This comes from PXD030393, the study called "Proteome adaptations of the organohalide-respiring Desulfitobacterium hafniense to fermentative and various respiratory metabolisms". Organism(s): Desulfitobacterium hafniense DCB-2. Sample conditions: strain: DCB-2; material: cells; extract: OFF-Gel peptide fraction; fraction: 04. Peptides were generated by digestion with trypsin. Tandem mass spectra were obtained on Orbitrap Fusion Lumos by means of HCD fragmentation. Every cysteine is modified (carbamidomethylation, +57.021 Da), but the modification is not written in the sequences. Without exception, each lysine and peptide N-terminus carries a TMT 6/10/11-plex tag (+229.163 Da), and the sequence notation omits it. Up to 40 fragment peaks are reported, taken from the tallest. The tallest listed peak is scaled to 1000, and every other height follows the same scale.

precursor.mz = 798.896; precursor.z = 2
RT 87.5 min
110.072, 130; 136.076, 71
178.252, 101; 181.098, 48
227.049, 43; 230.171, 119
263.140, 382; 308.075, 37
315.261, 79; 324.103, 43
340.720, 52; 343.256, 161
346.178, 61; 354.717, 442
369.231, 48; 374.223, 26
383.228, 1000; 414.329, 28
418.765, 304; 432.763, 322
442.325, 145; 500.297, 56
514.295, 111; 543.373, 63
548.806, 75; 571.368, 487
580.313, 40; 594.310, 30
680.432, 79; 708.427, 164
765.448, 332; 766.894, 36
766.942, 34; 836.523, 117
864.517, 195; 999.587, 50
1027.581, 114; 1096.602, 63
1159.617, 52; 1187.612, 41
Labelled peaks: [(263.140, "y2 +PF"), (343.256, "b1 +I"), (442.325, "b2 +V"), (571.368, "b3 +E"), (708.427, "b4 +H"), (765.448, "b5 +G"), (383.228, "b5++"), (864.517, "b6 +V"), (432.763, "b6++"), (1027.581, "b7 +Y"), (514.295, "b7++"), (1187.612, "b8 +C"), (594.310, "b8++"), (346.178, "y3-CH4SO"), (374.223, "b5-H2O++"), (315.261, "a1"), (414.329, "a2"), (543.373, "a3"), (680.432, "a4"), (836.523, "a6"), (999.587, "a7"), (1159.617, "a8"), (766.894, "precursor-CH4SO++"), (308.075, "int CM(ox)"), (324.103, "int YC"), (110.072, "immonium H"), (136.076, "immonium Y"), (230.171, "tag ion")]
Putative peptide: IVEHGVYCM(ox)PF
Assignment confidence: 0.99
Next best: none in contention
PTMs: oxidation on M9
Formula: C70[13C]4H110N15[15N]O19S2
Theoretical neutral mass: 1595.7679 Da
Share of listed intensity explained: 77%
Backbone bonds with an ion: 9 of 10
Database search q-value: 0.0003
Protein: CRISPR-associated protein TM1801 (Dhaf_2185, B8FSK8)
Position in protein: 178-188
Taxon: Desulfitobacterium hafniense